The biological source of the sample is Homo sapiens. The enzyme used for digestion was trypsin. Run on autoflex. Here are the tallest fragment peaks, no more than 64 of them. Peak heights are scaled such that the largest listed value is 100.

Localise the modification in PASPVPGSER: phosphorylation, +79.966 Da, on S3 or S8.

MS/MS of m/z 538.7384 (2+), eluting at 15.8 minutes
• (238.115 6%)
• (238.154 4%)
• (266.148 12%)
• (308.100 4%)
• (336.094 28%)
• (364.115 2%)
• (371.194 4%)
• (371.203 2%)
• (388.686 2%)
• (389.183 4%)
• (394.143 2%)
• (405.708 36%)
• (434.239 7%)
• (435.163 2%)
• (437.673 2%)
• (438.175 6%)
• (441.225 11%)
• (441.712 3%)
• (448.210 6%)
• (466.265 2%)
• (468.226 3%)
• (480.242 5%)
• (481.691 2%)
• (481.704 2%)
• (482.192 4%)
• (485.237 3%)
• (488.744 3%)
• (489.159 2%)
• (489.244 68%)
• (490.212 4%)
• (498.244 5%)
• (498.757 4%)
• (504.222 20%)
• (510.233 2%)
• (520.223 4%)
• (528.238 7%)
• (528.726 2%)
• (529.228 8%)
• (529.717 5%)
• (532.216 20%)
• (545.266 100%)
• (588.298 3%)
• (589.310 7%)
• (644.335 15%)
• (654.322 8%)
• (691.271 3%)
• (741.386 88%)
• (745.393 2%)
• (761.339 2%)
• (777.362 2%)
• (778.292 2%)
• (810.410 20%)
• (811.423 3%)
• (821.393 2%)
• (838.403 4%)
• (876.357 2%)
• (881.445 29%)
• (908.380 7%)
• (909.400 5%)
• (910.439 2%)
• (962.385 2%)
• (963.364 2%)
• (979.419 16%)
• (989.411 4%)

The residue carrying it is S3: PAS[Phospho]PVPGSER. Ion(s) b(3) at 336.094, y(5) at 545.266 and y(7) at 741.386: match for S3, no match for S8.

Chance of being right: 99%
Fragment matches:
ion	m/z
b(3)-H3PO4	238.115
a(3)	308.100
b(3)	336.094
y(7)^2+	371.194
y(8)-H3PO4^2+	405.708
b(5)-H3PO4	434.239
int(AS[Phospho]PV)	435.163
y(9)-H3PO4^2+	441.225
y(4)	448.210
y(9)-NH3^2+	481.704
y(9)^2+	490.212
a(5)	504.222
y(5)-NH3	528.238
b(5)	532.216
y(5)	545.266
y(6)	644.335
y(7)	741.386
y(8)-H3PO4	810.410
y(9)-H3PO4	881.445
y(8)	908.380
y(9)-NH3	962.385
y(9)	979.419